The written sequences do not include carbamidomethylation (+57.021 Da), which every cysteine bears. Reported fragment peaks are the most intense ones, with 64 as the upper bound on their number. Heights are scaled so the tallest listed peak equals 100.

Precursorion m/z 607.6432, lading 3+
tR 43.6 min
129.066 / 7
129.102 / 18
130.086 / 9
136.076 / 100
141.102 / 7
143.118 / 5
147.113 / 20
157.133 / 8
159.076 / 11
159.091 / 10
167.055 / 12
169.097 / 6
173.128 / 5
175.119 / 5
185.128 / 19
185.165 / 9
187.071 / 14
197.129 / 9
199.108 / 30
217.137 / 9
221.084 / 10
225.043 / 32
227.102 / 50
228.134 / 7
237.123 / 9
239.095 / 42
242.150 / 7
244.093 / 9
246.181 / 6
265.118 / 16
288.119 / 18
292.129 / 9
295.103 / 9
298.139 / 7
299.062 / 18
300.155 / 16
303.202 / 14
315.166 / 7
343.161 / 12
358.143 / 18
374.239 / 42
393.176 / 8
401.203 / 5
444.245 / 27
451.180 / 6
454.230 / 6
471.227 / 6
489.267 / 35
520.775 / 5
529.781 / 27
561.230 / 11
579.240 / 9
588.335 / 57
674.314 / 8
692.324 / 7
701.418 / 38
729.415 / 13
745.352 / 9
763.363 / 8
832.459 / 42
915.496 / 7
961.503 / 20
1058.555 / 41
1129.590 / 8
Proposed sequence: GAYTGEIAPEMLVDAGVK
Match confidence: 0.99
PTMs: none
Molecular formula: C80H129N19O27S
Error: +2.8 ppm
Bonds covered: 15 of 17
Protein match: Triosephosphate isomerase (tpiA, C7GDN1)
Residues: 72-89
Organism: Roseburia intestinalis
Residues whose order the peaks leave open: G1-A2, G5-E6
Ions assigned:
129.066 b2
129.102 y1-H2O
130.086 y1-NH3
136.076 imm Y
141.102 internal AP-CO
147.113 y1
157.133 internal IA-CO
159.076 internal TG
169.097 internal AP
185.128 internal IA
187.071 internal GE
199.108 internal PE-CO
227.102 internal PE
228.134 internal AGV
237.123 internal YT-CO
244.093 internal DAG
246.181 y2
265.118 internal YT
288.119 internal TGE
292.129 b3
298.139 internal APE
300.155 internal GEI
303.202 y3
343.161 internal VDAG
358.143 internal PEM
374.239 y4
393.176 b4
401.203 internal TGEI
451.180 internal YTGE
471.227 internal PEML
489.267 y5
520.775 y10-H2O^2
529.781 y10^2
561.230 b6-H2O
579.240 b6
588.335 y6
674.314 b7-H2O
692.324 b7
701.418 y7
745.352 b8-H2O
763.363 b8
832.459 y8
961.503 y9
1058.555 y10
1129.590 y11

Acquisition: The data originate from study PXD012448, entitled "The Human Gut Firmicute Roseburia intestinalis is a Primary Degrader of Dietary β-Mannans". Sample organism: Roseburia intestinalis L1-82. Experimental condition: strain: L1-82; genome: PRJNA30005; medium: YCFA with 0.5% acetylated galactoglucomannan; time: mid-exponential phase. The protein sample was treated with trypsin for digestion. Spectra were acquired by HCD fragmentation; the instrument was Q Exactive.